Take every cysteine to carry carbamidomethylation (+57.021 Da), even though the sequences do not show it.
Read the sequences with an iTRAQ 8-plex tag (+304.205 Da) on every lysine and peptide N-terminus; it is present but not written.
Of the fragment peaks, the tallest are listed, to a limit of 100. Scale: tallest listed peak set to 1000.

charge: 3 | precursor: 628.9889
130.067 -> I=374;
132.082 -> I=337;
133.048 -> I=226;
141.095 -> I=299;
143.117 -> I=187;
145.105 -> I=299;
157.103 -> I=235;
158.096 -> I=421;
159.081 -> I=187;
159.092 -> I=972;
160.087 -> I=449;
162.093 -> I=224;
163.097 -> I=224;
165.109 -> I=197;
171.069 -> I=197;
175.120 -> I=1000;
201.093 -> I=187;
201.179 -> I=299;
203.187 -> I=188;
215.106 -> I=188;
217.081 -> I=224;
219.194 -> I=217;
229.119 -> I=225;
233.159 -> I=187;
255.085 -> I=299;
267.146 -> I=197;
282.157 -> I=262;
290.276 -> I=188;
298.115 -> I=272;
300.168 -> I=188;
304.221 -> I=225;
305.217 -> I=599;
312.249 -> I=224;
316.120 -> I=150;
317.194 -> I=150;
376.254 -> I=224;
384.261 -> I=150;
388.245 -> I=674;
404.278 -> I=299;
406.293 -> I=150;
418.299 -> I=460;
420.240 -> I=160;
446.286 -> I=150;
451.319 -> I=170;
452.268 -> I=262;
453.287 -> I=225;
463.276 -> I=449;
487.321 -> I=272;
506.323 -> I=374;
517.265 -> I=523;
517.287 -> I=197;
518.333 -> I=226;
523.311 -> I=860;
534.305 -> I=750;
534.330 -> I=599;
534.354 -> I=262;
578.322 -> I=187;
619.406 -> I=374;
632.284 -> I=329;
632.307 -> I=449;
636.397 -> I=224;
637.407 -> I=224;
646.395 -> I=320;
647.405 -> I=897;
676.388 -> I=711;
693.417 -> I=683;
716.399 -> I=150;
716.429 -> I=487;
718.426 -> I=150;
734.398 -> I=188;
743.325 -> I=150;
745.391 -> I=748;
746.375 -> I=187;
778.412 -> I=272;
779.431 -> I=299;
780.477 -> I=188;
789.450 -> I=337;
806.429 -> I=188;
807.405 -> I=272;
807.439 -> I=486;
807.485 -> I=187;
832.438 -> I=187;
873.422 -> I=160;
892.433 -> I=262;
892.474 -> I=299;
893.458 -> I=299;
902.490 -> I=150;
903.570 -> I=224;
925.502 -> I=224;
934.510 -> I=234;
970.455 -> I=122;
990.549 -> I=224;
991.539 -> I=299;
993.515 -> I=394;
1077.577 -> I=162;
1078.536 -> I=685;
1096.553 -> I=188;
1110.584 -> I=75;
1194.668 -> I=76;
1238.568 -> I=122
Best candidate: TGALCWFLDEAAAR 0.99
PTMs: only the fixed ones
Monoisotopic mass: 1883.9507 Da
Error: -3.1 ppm
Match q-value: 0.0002
Source protein: 6-phosphogluconolactonase (Pgls, Q9CQ60)
Residues: 232-245
Organism: Mus musculus
Order not shown by the fragments: T1-L4, D9-A11
Ions assigned: y1 175.120, imm(W) 159.092, b4 647.405, y7 745.391, y9 1078.536, b5 807.439, y6 632.307, b6 993.515, a3 506.323, a4 619.406, y3-17 300.168, y3 317.194, y10 1238.568

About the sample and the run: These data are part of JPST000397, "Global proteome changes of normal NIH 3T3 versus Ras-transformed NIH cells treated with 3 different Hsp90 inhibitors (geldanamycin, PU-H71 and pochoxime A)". Species sampled: Mus musculus. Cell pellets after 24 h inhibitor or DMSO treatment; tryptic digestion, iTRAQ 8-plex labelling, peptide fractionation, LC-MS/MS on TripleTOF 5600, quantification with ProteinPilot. Recorded for this sample: material: cultured fibroblast cells; time: 24 h treatment; medium: DMEM with 10% fetal bovine serum; mixed in run: normal NIH-3T3 and Ras-transformed NIH-3T3 cells treated with vehicle (DMSO), geldanamycin, PU-H71 or pochoxime A. Digestion enzyme: trypsin. For these measurements the instrument was TripleTOF 5600.